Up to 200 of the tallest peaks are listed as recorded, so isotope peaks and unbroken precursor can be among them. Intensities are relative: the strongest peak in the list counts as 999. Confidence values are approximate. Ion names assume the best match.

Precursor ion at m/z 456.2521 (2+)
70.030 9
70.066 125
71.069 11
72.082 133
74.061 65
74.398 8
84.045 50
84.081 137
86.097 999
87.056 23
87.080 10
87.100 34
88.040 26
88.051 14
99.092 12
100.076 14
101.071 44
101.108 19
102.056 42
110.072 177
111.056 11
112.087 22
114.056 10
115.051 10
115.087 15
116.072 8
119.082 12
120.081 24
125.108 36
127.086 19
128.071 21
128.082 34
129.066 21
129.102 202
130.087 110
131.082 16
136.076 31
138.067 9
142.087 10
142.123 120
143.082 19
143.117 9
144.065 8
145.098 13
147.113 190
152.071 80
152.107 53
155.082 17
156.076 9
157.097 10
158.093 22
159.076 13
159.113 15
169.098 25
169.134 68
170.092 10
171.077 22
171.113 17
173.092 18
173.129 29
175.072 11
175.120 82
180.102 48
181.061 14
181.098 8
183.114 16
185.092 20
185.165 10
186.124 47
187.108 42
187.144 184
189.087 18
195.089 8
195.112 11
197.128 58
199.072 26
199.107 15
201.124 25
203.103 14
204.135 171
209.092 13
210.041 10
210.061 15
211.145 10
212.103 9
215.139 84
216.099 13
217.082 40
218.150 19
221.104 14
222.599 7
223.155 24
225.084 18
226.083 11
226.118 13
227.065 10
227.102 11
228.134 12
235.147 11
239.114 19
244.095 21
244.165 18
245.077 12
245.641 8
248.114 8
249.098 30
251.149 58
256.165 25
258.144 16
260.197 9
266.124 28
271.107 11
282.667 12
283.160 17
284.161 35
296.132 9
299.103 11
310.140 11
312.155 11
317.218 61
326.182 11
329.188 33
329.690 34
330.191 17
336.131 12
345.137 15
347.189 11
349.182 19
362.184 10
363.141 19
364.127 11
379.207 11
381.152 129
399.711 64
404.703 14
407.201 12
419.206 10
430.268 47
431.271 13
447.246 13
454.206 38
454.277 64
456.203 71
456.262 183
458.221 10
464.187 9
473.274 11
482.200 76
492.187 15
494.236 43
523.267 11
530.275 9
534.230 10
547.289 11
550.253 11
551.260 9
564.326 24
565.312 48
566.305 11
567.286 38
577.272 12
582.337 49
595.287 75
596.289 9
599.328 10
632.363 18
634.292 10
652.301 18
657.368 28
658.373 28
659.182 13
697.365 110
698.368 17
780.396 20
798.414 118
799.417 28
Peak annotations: {"74.061": "imm. T", "84.045": "imm. Q-NH3", "84.081": "imm. K-NH3", "86.097": "imm. L/I", "87.100": "imm. L/I M+1", "88.040": "imm. D", "101.071": "imm. Q", "101.108": "imm. K", "110.072": "imm. H", "129.102": "y1-H2O", "130.087": "y1-NH3", "143.117": "internal LG-CO", "147.113": "y1", "171.113": "internal LG", "186.124": "y2-H2O", "187.108": "y2-NH3", "187.144": "a2", "189.087": "internal TD-CO", "197.128": "b2-H2O", "199.072": "internal TD-H2O", "204.135": "y2", "215.139": "b2", "216.099": "internal DQ-CO", "217.082": "internal TD", "223.155": "internal HL-CO", "244.095": "internal DQ", "251.149": "internal HL", "266.124": "internal QH", "283.160": "y5-NH3^2", "312.155": "b3-H2O", "317.218": "y3", "349.182": "y6^2", "379.207": "internal QHL", "381.152": "internal DQH", "399.711": "y7^2", "447.246": "parent-H2O^2", "454.277": "y4", "458.221": "b4", "482.200": "internal TDQH", "494.236": "internal DQHL", "565.312": "y5-NH3", "567.286": "a5", "577.272": "b5-H2O", "582.337": "y5", "595.287": "b5", "596.289": "b5 M+1", "697.365": "y6", "698.368": "y6 M+1", "780.396": "y7-H2O", "798.414": "y7", "799.417": "y7 M+1"}
Suggested sequence: LTDQHLGK, high
Modifications: none
Mass error: +2.6 ppm
Share of listed intensity explained: 59%
Bond coverage: 7 of 7
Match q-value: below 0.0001
Taxon: Caenorhabditis elegans
Neutral mass: 910.490 Da
Order not shown by the fragments: none

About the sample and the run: The study's record names Caenorhabditis elegans and Homo sapiens. The peptides result from digestion with trypsin. Fragmentation by HCD; spectra measured on Q Exactive HF.